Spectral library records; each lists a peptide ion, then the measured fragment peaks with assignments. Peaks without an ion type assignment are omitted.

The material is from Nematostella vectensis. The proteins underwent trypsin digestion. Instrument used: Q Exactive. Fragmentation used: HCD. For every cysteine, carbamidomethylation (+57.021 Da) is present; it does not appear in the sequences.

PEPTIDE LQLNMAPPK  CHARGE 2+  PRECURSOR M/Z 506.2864
[
	70.066 : 206 imm. P
	84.045 : 65 imm. Q-NH3
	84.081 : 102 imm. K-NH3
	86.097 : 999 imm. L/I
	87.056 : 20 imm. N
	101.071 : 62 imm. Q
	104.053 : 30 imm. M
	129.102 : 118 y1-H2O
	130.086 : 36 y1-NH3
	147.113 : 93 y1
	214.155 : 74 a2
	225.123 : 76 b2-NH3
	242.150 : 200 b2
	244.166 : 75 y2
	341.218 : 387 y3
	412.257 : 35 y4
	543.298 : 19 y5
	657.337 : 48 y6
	770.421 : 107 y7
	881.453 : 19 y8-NH3
]
P(correct): 99%

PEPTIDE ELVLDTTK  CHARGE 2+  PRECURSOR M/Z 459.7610
[
	72.081 : 999 imm. V
	74.061 : 43 imm. T
	84.045 : 115 imm. E-H2O
	84.081 : 46 imm. K-NH3
	86.097 : 633 imm. L/I
	102.055 : 71 a1
	129.102 : 122 y1-H2O
	147.113 : 106 y1
	185.165 : 94 internal LV-CO
	213.160 : 51 internal LV
	215.139 : 232 a2
	225.123 : 85 b2-H2O
	243.134 : 87 b2
	248.160 : 85 y2
	324.192 : 61 b3-H2O
	338.698 : 45 y6++
	349.208 : 129 y3
	464.236 : 234 y4
	577.319 : 292 y5
	676.389 : 135 y6
]
P(correct): 99%

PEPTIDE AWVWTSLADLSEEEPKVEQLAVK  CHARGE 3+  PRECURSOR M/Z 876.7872
[
	230.129 : 202 a2
	246.182 : 39 y2
	258.124 : 999 b2
	286.155 : 46 internal WV
	317.217 : 33 y3
	357.192 : 232 b3
	543.269 : 105 b4
	687.408 : 44 y6
	743.388 : 98 y13++
	799.931 : 117 y14++
	857.447 : 109 y15++
	892.967 : 218 y16++
	949.501 : 108 y17++
	993.029 : 186 y18++
	993.526 : 250 y18++ M+1
	1011.614 : 250 y9
	1043.551 : 396 y19++
	1128.071 : 87 y20-NH3++
	1136.588 : 321 y20++
	1140.657 : 99 y10
	1186.122 : 166 y21++
	1269.703 : 43 y11
	1398.745 : 47 y12
	1485.775 : 143 y13
	1713.856 : 41 y15
]
P(correct): 99%

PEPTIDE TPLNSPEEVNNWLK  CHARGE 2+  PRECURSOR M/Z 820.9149
[
	129.102 : 999 y1-H2O
	130.086 : 304 y1-NH3
	147.113 : 695 y1
	159.092 : 556 imm. W
	171.113 : 469 a2
	199.108 : 422 b2
	201.123 : 304 internal EV-CO
	228.135 : 198 internal LN
	229.118 : 209 internal EV
	259.092 : 245 internal EE
	294.181 : 632 b3-H2O
	312.191 : 382 b3
	325.187 : 204 internal PLN
	426.236 : 276 b4
	513.266 : 319 b5
	674.360 : 223 y5
	770.401 : 205 y13++
	811.909 : 195 precursor-H2O++
	812.409 : 504 precursor-NH3++
	1128.568 : 918 y9
	1215.595 : 374 y10
	1329.638 : 452 y11
]
P(correct): 99%

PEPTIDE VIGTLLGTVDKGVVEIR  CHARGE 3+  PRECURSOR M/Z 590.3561
[
	143.118 : 137 internal IG-CO
	171.113 : 49 internal IG
	175.119 : 131 y1
	185.165 : 999 a2
	213.160 : 196 b2
	254.150 : 357 internal IGT-H2O
	272.160 : 194 internal IGT
	288.203 : 321 y2
	385.244 : 65 internal IGTL
	516.315 : 75 y4
	586.835 : 193 y11++
	643.377 : 242 y12++
	672.403 : 232 y6
	699.919 : 141 y13++
	750.443 : 60 y14++
	769.949 : 138 y15-H2O++
	770.449 : 144 y15-H2O++ M+1
	778.953 : 751 y15++
	800.498 : 165 y7
	835.494 : 102 y16++
	915.524 : 191 y8
	1014.593 : 112 y9
	1115.637 : 67 y10
	1172.663 : 305 y11
]
P(correct): 99%

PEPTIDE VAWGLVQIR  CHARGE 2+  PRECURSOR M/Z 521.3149
[
	84.045 : 55 imm. Q-NH3
	86.097 : 999 imm. L/I
	101.071 : 44 imm. Q
	143.118 : 264 a2
	159.092 : 671 imm. W
	171.113 : 171 b2
	175.119 : 118 y1
	228.134 : 72 internal VQ
	244.108 : 73 internal WG
	258.123 : 47 internal AW
	288.202 : 38 y2
	414.213 : 43 b4
	416.261 : 94 y3
	427.748 : 286 y7-NH3++
	436.262 : 42 y7++
	515.331 : 164 y4
	628.414 : 111 y5
	685.435 : 406 y6
	871.514 : 146 y7
	942.553 : 41 y8
]
P(correct): 99%